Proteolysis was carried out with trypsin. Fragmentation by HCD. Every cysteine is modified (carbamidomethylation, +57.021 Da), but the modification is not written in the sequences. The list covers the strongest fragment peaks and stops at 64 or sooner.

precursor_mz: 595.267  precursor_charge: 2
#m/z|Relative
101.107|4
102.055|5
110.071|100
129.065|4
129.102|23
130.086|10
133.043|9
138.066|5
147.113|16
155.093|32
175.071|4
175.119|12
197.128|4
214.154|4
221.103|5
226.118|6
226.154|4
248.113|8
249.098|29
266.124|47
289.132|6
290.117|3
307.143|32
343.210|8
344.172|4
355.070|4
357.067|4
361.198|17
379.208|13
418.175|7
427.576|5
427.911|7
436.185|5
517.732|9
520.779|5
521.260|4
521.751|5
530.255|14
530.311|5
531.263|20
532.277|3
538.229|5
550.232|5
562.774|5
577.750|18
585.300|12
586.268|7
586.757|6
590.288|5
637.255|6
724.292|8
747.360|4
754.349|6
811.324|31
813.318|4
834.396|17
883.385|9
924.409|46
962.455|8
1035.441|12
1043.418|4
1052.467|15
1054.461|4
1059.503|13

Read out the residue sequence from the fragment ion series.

A precursor at m/z 595.267 with charge 2+ means a neutral mass of 1188.519 Da.

y ions, from the C-terminus, starting at water plus a proton (19.018):
y1 147.113: +128.095 = K
y2 307.143: +160.030 = C(+57.02)
y3 436.185: +129.042 = E
y4 550.232: +114.047 = N
y5 637.255: +87.023 = S
y6 724.292: +87.037 = S
y7 811.324: +87.032 = S
y8 924.409: +113.085 = L/I
y9 1052.467: +128.058 = Q
Step from the final y ion to the whole peptide (MH+): 137.06 = H

b ladder, starting at 1.007 for a proton, read from the N-terminus:
b2 266.124: +265.117 = a gap (could be H + Q, in either order)
b3 379.208: +113.084 = L/I
b(n) 754.349: +375.141 = a gap that this step does not resolve
b(n) 883.385: +129.036 = E
b(n) 1043.418: +160.033 = C(+57.02)
From the last b ion to the whole peptide (MH+, less water): 128.10 = K

Result: HQISSSNECK, 1188.519 Da (calculated). The ladders do not distinguish L from I.

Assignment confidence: 0.99
Annotated peaks: 147.113 y1, 307.143 y2, 436.185 y3, 550.232 y4, 637.255 y5, 724.292 y6, 811.324 y7, 924.409 y8, 1052.467 y9, 266.124 b2, 379.208 b3, 754.349 b7, 883.385 b8, 1043.418 b9, 129.102 y1-H2O, 130.086 y1-NH3, 289.132 y2-H2O, 290.117 y2-NH3, 418.175 y3-H2O, 1035.441 y9-NH3, 517.732 y9-H2O(2+), 248.113 b2-H2O, 249.098 b2-NH3, 361.198 b3-H2O, 586.757 precursor-NH3(2+), 175.071 internal SS, 101.107 immonium K, 102.055 immonium E, 110.071 immonium H, 133.043 immonium C(cam)